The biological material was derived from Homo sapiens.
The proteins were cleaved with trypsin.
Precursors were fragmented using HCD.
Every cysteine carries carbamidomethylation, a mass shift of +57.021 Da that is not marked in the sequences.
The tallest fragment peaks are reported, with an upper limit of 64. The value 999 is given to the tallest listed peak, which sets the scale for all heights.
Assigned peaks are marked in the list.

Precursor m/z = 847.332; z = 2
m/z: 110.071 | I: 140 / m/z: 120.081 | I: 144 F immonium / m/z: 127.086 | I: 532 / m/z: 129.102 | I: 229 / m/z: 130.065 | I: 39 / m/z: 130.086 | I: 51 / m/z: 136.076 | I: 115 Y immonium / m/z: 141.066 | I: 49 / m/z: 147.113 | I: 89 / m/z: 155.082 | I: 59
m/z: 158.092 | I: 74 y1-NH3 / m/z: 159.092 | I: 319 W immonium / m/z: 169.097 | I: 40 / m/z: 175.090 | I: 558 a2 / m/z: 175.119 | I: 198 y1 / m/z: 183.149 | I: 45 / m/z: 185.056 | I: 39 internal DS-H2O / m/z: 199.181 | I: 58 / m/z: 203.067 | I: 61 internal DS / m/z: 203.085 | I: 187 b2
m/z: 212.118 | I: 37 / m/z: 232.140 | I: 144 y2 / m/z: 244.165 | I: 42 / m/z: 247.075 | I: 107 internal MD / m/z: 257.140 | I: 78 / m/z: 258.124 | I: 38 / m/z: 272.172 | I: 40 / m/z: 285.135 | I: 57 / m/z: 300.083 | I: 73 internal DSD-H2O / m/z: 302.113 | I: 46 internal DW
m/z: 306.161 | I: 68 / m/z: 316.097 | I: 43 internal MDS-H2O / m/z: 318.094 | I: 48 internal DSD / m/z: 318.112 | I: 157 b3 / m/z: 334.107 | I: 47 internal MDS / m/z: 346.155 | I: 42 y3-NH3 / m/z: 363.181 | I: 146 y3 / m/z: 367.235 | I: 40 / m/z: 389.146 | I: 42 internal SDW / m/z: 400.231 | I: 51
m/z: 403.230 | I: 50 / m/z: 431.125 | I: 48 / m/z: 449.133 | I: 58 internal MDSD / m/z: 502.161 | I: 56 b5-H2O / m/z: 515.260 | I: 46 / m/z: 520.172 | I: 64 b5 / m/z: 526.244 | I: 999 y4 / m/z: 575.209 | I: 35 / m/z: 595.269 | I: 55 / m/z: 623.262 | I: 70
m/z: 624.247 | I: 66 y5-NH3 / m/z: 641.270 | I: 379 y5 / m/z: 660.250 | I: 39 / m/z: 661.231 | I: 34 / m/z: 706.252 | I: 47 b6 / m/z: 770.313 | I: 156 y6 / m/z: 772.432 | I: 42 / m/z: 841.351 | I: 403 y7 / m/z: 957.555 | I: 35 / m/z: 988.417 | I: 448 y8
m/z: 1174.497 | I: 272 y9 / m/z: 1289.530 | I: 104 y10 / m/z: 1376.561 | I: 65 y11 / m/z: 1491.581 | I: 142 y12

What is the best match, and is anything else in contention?
AMDSDWFAEN(deam)YMGR (confidence 0.99)

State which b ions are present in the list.
b2, b3, b5 and b6.

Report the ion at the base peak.
The peak at m/z 526.244 is y4: the last 4 residues (YMGR), charge 1+.

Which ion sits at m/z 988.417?
For m/z 988.417, the assignment is y8: the last 8 residues (FAENYMGR), charge 1+.

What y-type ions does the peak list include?
y1, y2, y3, y4, y5, y6, y7, y8, y9, y10, y11 and y12.